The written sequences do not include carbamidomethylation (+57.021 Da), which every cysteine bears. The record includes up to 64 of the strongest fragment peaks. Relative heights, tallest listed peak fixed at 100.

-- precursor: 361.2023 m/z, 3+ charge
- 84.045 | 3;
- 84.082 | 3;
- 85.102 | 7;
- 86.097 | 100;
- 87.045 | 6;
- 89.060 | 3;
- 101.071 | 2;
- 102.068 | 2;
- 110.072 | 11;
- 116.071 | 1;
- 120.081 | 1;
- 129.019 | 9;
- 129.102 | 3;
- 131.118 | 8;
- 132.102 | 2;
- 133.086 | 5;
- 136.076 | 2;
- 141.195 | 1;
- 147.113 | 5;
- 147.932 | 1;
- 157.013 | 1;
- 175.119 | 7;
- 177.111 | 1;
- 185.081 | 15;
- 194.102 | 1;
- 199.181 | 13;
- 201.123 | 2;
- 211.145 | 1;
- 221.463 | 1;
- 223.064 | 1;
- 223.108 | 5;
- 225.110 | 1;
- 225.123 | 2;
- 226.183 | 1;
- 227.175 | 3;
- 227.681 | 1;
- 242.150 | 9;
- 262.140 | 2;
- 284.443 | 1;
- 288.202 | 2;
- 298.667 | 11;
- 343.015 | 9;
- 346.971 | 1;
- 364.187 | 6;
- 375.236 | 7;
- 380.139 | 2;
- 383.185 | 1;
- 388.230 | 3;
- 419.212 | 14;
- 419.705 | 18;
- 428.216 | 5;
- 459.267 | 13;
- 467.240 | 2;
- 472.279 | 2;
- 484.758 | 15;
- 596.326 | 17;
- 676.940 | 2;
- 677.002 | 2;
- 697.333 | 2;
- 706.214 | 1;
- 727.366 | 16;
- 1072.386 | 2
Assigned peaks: y1 +R = 175.119, y3 +NV = 388.230, y4 +A = 459.267, y5 +H = 596.326, y5 2+ = 298.667, y6 +M = 727.366, y6 2+ = 364.187, y7 2+ +Q = 428.216, y8 2+ +L = 484.758, b2 +IL = 227.175, y7-NH3 2+ = 419.705, a2 = 199.181, internal LQ = 242.150, immonium Q-NH3 = 84.045, immonium L/I = 86.097, immonium Q = 101.071, immonium H = 110.072
Putative IDs: {"ILQMHANVR": 0.99}
PTMs: none | Chemical formula: C46H80N16O12S | Calculated monoisotopic mass: 1080.5862 Da | Bonds covered: 7 of 8 | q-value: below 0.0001 | Source protein: Elongation factor G (fusA, A0A1K0ISR6) | Position in protein: 361-369 | Protein's organism: Cupriavidus necator

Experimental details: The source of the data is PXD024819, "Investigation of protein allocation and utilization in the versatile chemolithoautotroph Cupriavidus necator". Sampled organism(s): Cupriavidus necator H16. Sample conditions: strain: H16 (DSM 428); genome: GCA_000009285.2; material: whole cells; setting: chemostat steady state; medium: minimal medium, ammonium limitation (fructose carbon source); dilution rate: 0.20 per hour. Peptides were produced with trypsin as the protease. Peptides were fragmented with HCD and the spectra were recorded on Q Exactive HF.